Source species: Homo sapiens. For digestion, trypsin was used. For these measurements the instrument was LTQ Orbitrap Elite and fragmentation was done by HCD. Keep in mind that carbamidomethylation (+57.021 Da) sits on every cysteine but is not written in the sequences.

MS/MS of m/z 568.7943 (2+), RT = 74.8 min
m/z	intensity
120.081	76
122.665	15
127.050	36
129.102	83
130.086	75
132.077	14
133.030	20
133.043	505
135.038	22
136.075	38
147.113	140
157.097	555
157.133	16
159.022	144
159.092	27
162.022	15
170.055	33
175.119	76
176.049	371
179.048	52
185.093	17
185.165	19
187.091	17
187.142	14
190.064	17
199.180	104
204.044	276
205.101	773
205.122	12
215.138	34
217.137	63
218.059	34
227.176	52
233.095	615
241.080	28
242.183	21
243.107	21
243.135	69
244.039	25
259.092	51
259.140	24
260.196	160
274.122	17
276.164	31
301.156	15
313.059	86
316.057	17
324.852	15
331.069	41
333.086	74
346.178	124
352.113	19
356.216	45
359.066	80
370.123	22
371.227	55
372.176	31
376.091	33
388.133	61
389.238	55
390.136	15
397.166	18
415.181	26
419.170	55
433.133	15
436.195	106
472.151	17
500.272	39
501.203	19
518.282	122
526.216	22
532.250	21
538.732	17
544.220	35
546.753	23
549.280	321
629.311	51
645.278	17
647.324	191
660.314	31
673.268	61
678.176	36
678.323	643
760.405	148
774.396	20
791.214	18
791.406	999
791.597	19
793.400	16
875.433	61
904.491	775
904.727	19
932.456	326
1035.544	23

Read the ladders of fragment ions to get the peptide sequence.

For the precursor at m/z 568.7943 in charge state 2+, the neutral mass is 1135.574 Da.

Take water plus a proton (19.018) as the start and read the y series from the C-terminus:
y1 175.119: +156.101 = R
y2 276.164: +101.045 = T
y3 436.195: +160.031 = C(+57.02)
y4 549.280: +113.085 = L/I
y5 678.323: +129.043 = E
y6 791.406: +113.083 = L/I
y7 904.491: +113.085 = L/I
Delta mass, final y ion to intact peptide (MH+): 232.09 = perhaps M + T (order unknown)

b fragments, read from the N-terminus, starting with one proton (1.007):
b2 233.095: +232.088 = perhaps M + T (order unknown)
b3 346.178: +113.083 = L/I

Together the steps give [232.088 Da]LLELCTR, with each open stretch written as its mass. Any L could be I.

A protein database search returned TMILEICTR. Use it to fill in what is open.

232.088 Da is TM, whose residues add up to 232.088.
Whole peptide: calculated 1135.573 Da, measured 1135.574.

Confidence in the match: 0.99
Assignments: 175.119 (y(1)), 276.164 (y(2)), 436.195 (y(3)), 549.280 (y(4)), 678.323 (y(5)), 791.406 (y(6)), 904.491 (y(7)), 233.095 (b(2)), 346.178 (b(3)), 259.140 (y(2)-NH3), 419.170 (y(3)-NH3), 532.250 (y(4)-NH3), 660.314 (y(5)-H2O), 205.101 (a(2)), 199.180 (internal-IL-CO), 215.138 (internal-LE-CO), 227.176 (internal-IL), 243.135 (internal-LE), 274.122 (internal-IC), 356.216 (internal-ILE), 133.043 (Imm-C(cam))